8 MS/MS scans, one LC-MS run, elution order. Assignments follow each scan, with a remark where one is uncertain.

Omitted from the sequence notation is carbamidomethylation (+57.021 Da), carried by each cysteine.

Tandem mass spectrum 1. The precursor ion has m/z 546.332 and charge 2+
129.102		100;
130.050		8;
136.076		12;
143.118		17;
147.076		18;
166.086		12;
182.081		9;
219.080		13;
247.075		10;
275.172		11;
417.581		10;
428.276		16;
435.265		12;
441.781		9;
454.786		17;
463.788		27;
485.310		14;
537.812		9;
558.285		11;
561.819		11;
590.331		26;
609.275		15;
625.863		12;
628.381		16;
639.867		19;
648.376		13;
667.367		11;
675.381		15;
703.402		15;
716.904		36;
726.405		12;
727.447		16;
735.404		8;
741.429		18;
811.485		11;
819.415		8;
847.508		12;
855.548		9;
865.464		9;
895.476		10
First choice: TRLKEVKAF
Confidence: leaning, 65%
Fragment ions: y1 = 166.086; b5 = 628.381; b6 = 727.447; b7 = 855.548; b7 2+ = 428.276; b8 2+ = 463.788; b8-H2O 2+ = 454.786; p-NH3 2+ = 537.812; internal-KEVK = 485.310

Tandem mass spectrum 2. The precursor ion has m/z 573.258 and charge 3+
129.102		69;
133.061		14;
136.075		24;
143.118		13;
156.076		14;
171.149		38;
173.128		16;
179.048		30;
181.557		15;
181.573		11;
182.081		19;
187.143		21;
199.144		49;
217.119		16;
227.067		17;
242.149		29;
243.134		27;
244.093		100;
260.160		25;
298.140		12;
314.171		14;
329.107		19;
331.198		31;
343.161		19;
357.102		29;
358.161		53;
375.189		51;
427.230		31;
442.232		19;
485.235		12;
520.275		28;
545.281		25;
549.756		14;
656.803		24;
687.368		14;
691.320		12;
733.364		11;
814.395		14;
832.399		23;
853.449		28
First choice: RSLECVSHEVDSHY
Confidence: fairly confident, 85%
Fragment ions: y1 = 182.081; b7 = 832.399; b8 2+ = 485.235; b9 2+ = 549.756; b11 2+ = 656.803; b7-H2O = 814.395; b12-H2O 2+ = 691.320; Imm-Y = 136.075

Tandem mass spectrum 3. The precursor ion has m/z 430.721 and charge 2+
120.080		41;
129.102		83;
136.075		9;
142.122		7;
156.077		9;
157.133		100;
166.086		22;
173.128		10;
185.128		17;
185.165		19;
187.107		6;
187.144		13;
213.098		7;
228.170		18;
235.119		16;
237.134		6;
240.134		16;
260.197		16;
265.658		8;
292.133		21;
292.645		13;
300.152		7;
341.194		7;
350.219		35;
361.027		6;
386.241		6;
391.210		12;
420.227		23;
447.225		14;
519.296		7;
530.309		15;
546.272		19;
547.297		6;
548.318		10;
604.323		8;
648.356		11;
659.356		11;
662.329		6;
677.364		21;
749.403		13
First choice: IVHPTM[Oxidation]F
Confidence: tentative, 55%
Fragment ions: y1 = 166.086; b3 = 350.219; b5 = 548.318; y4-CH4SO = 447.225; b5-H2O = 530.309; b5-H2O 2+ = 265.658; a2 = 185.165; Imm-F = 120.080

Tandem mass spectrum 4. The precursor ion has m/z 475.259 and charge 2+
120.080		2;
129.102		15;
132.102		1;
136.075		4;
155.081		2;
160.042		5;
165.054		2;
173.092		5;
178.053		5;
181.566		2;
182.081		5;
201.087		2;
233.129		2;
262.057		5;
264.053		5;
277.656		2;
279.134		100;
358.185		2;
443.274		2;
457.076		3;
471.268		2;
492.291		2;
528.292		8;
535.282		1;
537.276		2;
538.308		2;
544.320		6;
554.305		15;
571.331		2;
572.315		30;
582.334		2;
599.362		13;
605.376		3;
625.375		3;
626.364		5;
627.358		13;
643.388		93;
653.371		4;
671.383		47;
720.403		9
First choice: RNSITVPY
Confidence: fairly confident, 90%
Fragment ions: y1 = 182.081; y2 = 279.134; b3 = 358.185; b4 = 471.268; b5 = 572.315; b6 = 671.383; b5-H2O = 554.305; b5-H2O 2+ = 277.656; b6-H2O = 653.371; a4 = 443.274; a5 = 544.320; a6 = 643.388; Imm-Y = 136.075

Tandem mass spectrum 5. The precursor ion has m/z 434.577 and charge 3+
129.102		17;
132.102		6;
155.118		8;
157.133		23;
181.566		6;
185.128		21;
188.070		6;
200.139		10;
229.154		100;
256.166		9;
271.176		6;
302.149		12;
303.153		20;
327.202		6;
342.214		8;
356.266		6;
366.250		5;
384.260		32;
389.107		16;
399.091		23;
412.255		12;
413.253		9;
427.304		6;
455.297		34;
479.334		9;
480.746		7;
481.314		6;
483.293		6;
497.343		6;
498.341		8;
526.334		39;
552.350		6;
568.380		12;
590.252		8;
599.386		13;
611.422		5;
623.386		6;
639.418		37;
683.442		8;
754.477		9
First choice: SGRDSSITRLPL
Confidence: confident, 99%
Fragment ions: y1 = 132.102; y2 = 229.154; y4 = 498.341; y5 = 599.386; b6 = 590.252; b9 2+ = 480.746; y4-NH3 = 481.314

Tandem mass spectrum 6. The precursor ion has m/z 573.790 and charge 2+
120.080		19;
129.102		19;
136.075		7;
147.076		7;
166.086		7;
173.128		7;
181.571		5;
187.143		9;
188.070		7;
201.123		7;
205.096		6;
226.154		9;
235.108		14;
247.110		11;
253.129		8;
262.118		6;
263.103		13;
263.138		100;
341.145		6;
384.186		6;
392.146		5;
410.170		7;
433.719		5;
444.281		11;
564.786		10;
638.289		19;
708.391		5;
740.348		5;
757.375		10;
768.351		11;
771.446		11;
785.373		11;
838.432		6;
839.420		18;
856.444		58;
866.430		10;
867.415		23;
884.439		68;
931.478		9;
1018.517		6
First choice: QSCPRGVVPF
Confidence: confident, 99%
Fragment ions: y1 = 166.086; y2 = 263.138; y7 = 771.446; y8 = 931.478; y9 = 1018.517; b7 = 785.373; b8 = 884.439; b7-NH3 = 768.351; b7-H2O 2+ = 384.186; b8-H2O = 866.430; b8-NH3 = 867.415; b8-H2O 2+ = 433.719; a7 = 757.375; a8 = 856.444; p-H2O 2+ = 564.786; Imm-F = 120.080

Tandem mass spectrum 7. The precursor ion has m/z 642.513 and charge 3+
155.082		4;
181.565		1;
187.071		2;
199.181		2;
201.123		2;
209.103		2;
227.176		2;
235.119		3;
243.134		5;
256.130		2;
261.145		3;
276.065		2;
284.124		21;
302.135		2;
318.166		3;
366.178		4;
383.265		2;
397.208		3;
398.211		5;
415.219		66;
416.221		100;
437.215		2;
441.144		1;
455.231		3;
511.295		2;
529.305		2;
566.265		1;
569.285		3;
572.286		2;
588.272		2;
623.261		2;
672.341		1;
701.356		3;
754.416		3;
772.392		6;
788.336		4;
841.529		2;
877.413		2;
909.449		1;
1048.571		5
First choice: not identified

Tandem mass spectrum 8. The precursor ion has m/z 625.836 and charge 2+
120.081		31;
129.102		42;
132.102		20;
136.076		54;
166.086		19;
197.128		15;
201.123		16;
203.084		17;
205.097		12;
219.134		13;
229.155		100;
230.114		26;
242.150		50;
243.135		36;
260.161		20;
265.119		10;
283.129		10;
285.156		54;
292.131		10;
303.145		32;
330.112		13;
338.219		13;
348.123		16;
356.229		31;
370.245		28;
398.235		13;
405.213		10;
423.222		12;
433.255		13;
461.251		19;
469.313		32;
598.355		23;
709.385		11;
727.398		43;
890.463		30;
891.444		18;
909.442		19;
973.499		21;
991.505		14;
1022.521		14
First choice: GGKLLEEYTQL
Confidence: confident, 99%
Fragment ions: y1 = 132.102; y2 = 260.161; b4 = 356.229; b5 = 469.313; b6 = 598.355; b7 = 727.398; b8 = 890.463; b9 = 991.505; y2-H2O = 242.150; y2-NH3 = 243.135; b4-H2O = 338.219; b7-H2O = 709.385; b9-H2O = 973.499; Imm-Y = 136.076

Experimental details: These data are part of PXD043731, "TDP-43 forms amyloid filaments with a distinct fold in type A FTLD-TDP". The sample material stems from Homo sapiens. Sarkosyl-insoluble, pronase-treated TDP-43 filaments dissolved in HFIP, reduced, alkylated, chymotrypsin-digested, STAGE-tip fractionated; nanoLC C18 (HSS T3) on Orbitrap Eclipse, DDA HCD MS2. Enzymatic digestion was performed using chymotrypsin. Spectra were recorded on Orbitrap Eclipse using HCD fragmentation.